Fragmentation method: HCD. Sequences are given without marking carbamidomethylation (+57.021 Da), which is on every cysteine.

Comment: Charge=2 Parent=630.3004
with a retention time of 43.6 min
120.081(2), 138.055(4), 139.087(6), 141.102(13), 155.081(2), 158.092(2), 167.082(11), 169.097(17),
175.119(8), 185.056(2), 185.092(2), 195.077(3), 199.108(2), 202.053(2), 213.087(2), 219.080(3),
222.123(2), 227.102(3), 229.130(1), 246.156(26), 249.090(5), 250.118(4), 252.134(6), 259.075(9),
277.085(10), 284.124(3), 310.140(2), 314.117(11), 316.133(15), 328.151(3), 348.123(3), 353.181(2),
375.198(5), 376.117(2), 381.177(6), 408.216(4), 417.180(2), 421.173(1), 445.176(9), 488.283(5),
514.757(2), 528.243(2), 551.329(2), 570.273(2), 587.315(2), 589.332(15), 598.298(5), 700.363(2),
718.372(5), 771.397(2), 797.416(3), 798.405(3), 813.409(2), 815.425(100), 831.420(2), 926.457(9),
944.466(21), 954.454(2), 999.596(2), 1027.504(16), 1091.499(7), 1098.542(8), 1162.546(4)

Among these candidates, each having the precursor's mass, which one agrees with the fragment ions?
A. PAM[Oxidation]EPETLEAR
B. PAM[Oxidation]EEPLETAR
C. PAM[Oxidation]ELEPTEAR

PAM[Oxidation]EPETLEAR, listed as A.

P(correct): 99%
Peak annotations:
a2 141.102
y1-17 158.092
b2 169.097
y1 175.119
int EP-28 199.108
int AM[Oxidation] 219.080
int EP 227.102
y2-17 229.130
y2 246.156
int M[Oxidation]E-28 249.090
b3-64 252.134
int M[Oxidation]E-18 259.075
int M[Oxidation]E 277.085
int PET-18 310.140
b3 316.133
int PET 328.151
int AM[Oxidation]E 348.123
y3 375.198
b4-64 381.177
y7^2 408.216
a4 417.180
b4 445.176
y4 488.283
int PETLE 570.273
y5 589.332
parent-64^2 598.298
y6-18 700.363
y6 718.372
y7-18 797.416
y7-17 798.405
y7 815.425
y8-18 926.457
y8 944.466
y9-64 1027.504
y9 1091.499
y10-64 1098.542
y10 1162.546